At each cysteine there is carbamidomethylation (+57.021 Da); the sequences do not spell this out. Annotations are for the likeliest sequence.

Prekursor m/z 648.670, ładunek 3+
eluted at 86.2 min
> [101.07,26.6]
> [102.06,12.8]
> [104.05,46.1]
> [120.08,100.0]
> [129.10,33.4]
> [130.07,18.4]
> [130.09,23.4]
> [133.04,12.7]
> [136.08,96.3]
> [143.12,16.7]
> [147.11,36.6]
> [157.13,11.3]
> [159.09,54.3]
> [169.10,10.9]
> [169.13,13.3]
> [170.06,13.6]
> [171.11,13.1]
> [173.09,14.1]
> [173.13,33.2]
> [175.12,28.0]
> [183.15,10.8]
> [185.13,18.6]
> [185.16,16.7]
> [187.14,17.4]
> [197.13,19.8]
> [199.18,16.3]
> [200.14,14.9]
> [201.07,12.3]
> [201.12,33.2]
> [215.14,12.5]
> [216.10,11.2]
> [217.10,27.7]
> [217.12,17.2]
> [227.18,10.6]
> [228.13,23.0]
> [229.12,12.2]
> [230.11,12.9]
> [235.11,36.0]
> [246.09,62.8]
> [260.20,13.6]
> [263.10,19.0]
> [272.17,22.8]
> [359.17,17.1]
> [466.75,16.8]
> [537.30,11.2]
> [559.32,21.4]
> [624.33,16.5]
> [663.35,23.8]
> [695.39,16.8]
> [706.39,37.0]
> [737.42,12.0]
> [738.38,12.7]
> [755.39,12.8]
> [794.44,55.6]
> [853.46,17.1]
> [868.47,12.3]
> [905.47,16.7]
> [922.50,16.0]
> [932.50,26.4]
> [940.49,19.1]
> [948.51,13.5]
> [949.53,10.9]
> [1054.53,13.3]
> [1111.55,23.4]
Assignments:
- 147.11: y1 +K
- 260.20: y2 +L
- 537.30: y4 +NY
- 624.33: y5 +S
- 737.42: y6 +L
- 794.44: y7 +G
- 922.50: y8 +Q
- 246.09: b2 +MN
- 359.17: b3 +I
- 129.10: y1-H2O
- 130.09: y1-NH3
- 905.47: y8-NH3
- 228.13: int. VGA
- 101.07: immonium Q
- 104.05: immonium M
- 136.08: immonium Y
Suggested sequence: MNIYTVGAATQGLSNYLK, 99%
PTMs: none
Monoisotopic mass: 1942.9822 Da
Bond coverage: 9 of 17
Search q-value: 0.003
Stretches of unproven order: M1-N2, Y4-T10, N15-Y16

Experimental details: Digest: trypsin. Precursor fragmentation: HCD.